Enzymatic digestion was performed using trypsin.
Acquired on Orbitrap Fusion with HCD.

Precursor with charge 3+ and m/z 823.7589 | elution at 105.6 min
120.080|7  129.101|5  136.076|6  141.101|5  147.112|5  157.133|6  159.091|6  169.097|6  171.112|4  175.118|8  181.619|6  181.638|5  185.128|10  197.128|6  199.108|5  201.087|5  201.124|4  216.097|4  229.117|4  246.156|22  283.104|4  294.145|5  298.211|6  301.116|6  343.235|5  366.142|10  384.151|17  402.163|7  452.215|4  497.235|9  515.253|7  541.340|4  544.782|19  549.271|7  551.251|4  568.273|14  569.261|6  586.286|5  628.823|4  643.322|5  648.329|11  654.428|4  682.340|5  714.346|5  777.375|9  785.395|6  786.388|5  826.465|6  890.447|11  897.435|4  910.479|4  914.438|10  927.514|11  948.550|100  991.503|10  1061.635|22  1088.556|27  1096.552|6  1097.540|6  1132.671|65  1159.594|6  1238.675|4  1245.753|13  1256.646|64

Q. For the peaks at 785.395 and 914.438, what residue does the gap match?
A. The distance between the peaks is 129.043, which fits the residue mass of glutamate (E), 129.043.

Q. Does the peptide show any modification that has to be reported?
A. The answer is no.

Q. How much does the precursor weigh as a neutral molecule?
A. With 1.00728 as the proton mass, (m/z − 1.00728) × 3 = 2468.255 Da.

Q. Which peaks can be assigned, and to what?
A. 175.118 -> y1, 246.156 -> y2, 648.329 -> y6, 777.375 -> y7, 890.447 -> y8, 991.503 -> y9, 1088.556 -> y10, 544.782 -> y10^2+, 1159.594 -> y11, 1256.646 -> y12, 628.823 -> y12^2+, 515.253 -> b4, 643.322 -> b5, 714.346 -> b6, 785.395 -> b7, 914.438 -> b8, 1096.552 -> b10-18, 159.091 -> imm. W

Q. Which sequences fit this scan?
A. {"WTVQQAAELSVPAPTIESSLDAR": 0.99}

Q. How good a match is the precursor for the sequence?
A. m/z (calc) = 823.7588; error = +0.1 ppm.

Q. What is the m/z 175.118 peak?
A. The ion at m/z 175.118 is y1, corresponding to the last residue (R), charge 1+.

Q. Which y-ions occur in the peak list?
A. y1, y2, y6, y7, y8, y9, y10, y11 and y12.